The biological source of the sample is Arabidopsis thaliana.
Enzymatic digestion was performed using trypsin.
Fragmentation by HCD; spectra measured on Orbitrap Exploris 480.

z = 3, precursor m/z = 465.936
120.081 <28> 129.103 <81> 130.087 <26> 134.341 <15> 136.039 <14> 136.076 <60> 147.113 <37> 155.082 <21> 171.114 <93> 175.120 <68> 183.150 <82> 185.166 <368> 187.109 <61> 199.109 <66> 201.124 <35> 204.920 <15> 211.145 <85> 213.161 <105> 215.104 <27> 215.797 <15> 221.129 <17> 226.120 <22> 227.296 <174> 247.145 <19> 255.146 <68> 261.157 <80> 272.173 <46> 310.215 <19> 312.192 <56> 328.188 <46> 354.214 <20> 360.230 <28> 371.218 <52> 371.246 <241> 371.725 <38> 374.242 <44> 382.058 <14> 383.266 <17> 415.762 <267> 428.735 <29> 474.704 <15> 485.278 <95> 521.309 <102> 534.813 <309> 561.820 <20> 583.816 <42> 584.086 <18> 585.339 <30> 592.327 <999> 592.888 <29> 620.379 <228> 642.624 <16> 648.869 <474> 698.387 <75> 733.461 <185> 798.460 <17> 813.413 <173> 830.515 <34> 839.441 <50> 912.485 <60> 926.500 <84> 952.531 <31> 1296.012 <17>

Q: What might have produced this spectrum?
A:
- VLDVIDRVDVPR 99%

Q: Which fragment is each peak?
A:
y1	175.12
a2	185.17
int. DV-CO	187.11
b2	213.16
int. DV	215.10
y2-NH3	255.15
y2	272.17
b3	328.19
y3-NH3	354.21
y3	371.25
y7²⁺	428.74
y8²⁺	485.28
y9²⁺	534.81
y10-NH3²⁺	583.82
y5	585.34
y10²⁺	592.33
y11²⁺	648.87
y7-NH3	839.44
y8-NH3	952.53

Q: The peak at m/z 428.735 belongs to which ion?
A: Ion y7²⁺ is the peak at m/z 428.735: the last 7 residues (DRVDVPR), charge 2+.

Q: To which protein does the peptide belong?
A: Protein PSK SIMULATOR 3 (PSI3, P0DO24), residues 625 to 636; the same sequence is also encoded elsewhere (other genes: 1).

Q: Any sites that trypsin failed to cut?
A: Yes, 1; the enzyme did not cut after R7.

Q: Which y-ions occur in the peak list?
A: y1, y2, y3, y5, y7, y8, y9, y10 and y11.